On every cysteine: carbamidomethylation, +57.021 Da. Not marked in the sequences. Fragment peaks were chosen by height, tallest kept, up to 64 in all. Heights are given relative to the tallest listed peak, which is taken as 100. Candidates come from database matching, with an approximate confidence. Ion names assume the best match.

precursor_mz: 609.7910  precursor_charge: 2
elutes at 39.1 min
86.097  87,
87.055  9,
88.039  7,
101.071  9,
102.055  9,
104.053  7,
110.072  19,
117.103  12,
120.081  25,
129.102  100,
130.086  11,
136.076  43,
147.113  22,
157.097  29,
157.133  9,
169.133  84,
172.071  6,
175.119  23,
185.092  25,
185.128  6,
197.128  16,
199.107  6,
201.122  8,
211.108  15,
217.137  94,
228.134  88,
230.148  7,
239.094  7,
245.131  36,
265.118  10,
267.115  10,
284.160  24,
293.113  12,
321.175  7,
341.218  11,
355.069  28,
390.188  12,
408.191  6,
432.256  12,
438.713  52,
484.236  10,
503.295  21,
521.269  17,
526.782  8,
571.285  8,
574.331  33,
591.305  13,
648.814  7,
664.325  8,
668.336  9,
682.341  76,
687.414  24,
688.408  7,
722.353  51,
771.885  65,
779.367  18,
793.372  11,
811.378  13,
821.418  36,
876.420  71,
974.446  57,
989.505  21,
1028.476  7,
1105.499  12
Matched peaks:
129.102: y1-H2O
217.137: a2
86.097: Imm-L/I
682.341: y6
974.446: y8
136.076: Imm-Y
245.131: b2
147.113: y1
811.378: y7
390.188: b3-H2O
1105.499: y9
793.372: y7-H2O
130.086: y1-NH3
484.236: y4
102.055: Imm-E
664.325: y6-H2O
321.175: y3
104.053: Imm-M
408.191: b3
Peptide call: IMYEPTYSSK 99%
Formula: C55H83N11O18S
Theoretical neutral mass: 1217.5638 Da
Error: +3.0 ppm
Backbone bonds with an ion: 7 of 9
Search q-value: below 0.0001
Precursor neutral mass: 1217.567 Da
Order not shown by the fragments: P5-T6
Another precursor seems to contribute: QVLPGMMERR, charge 2, m/z 608.82; its peaks: y1 175.119, b2 228.134, b3 341.218, y4 591.305, y6 779.367, y7 876.420, y8 989.505

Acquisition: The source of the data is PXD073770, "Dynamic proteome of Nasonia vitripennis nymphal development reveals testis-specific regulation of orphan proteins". Taxon: Nasonia vitripennis. enzyme=trypsin. Acquisition instrument: Q Exactive HF.